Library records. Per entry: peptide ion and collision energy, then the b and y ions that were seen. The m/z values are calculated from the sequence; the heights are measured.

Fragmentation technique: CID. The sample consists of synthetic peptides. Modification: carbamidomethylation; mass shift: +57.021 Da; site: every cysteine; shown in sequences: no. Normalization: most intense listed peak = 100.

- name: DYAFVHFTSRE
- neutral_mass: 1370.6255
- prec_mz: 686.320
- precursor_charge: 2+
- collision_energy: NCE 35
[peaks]
279.098,16 <b2> | 304.162,1 <y2> | 350.135,27 <b3> | 388.688,15 <y6^2+>
391.194,5 <y3> | 438.222,7 <y7^2+> | 492.241,21 <y4> | 497.203,17 <b4>
511.756,20 <y8^2+> | 547.275,30 <y9^2+> | 596.271,10 <b5> | 612.793,22 <b10^2+>
628.807,53 <y10^2+> | 639.310,48 <y5> | 733.330,17 <b6> | 776.369,100 <y6>
875.437,45 <y7> | 880.399,11 <b7> | 981.446,4 <b8> | 1022.505,17 <y8>
1093.542,7 <y9>

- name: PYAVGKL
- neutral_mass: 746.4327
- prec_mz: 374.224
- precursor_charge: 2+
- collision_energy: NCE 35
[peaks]
132.102,5 <y1> | 260.197,2 <y2> | 261.123,40 <b2> | 308.676,10 <b6^2+>
317.218,34 <y3> | 332.160,18 <b3> | 416.287,16 <y4> | 431.229,12 <b4>
487.324,100 <y5> | 488.250,30 <b5> | 616.345,13 <b6> | 650.387,24 <y6>

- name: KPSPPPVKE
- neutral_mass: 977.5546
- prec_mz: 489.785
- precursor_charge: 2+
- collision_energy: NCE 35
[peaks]
148.060,5 <y1> | 226.155,23 <b2> | 276.155,20 <y2> | 313.187,5 <b3>
333.695,14 <y6^2+> | 375.224,7 <y3> | 377.211,5 <y7^2+> | 410.240,16 <b4>
416.258,14 <b8^2+> | 425.737,27 <y8^2+> | 472.277,66 <y4> | 507.293,16 <b5>
569.329,7 <y5> | 604.345,5 <b6> | 666.382,30 <y6> | 703.414,100 <b7>
753.414,20 <y7> | 831.509,9 <b8> | 850.467,18 <y8>

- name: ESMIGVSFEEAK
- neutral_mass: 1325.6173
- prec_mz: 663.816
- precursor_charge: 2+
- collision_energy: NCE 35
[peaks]
217.082,2 <b2> | 218.150,1 <y2> | 347.193,3 <y3> | 348.122,8 <b3>
433.716,5 <y8^2+> | 461.206,14 <b4> | 476.235,6 <y4> | 518.228,4 <b5>
555.779,9 <y10^2+> | 599.295,53 <y11^2+> | 617.296,19 <b6> | 623.304,15 <y5>
704.328,3 <b7> | 710.336,100 <y6> | 809.404,15 <y7> | 851.397,1 <b8>
866.425,85 <y8> | 979.509,19 <y9> | 980.439,7 <b9> | 1109.482,2 <b10>
1110.550,5 <y10> | 1180.519,5 <b11> | 1197.582,6 <y11>

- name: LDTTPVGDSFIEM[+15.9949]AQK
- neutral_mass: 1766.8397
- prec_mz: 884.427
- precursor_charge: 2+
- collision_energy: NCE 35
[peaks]
330.166,2 <b3> | 346.208,3 <y3> | 431.214,7 <b4> | 493.244,8 <y4>
528.266,3 <b5> | 571.263,1 <y10^2+> | 622.286,21 <y5> | 627.335,7 <b6>
669.324,100 <y12^2+> | 684.356,3 <b7> | 719.848,24 <y13^2+> | 735.371,13 <y6>
770.372,13 <y14^2+> | 799.383,11 <b8> | 827.885,3 <y15^2+> | 969.471,20 <y8>
1033.484,5 <b10> | 1084.498,12 <y9> | 1141.519,42 <y10> | 1146.568,9 <b11>
1240.588,6 <y11> | 1275.610,6 <b12> | 1337.641,98 <y12> | 1422.646,3 <b13>
1438.688,3 <y13> | 1493.683,2 <b14> | 1621.741,5 <b15>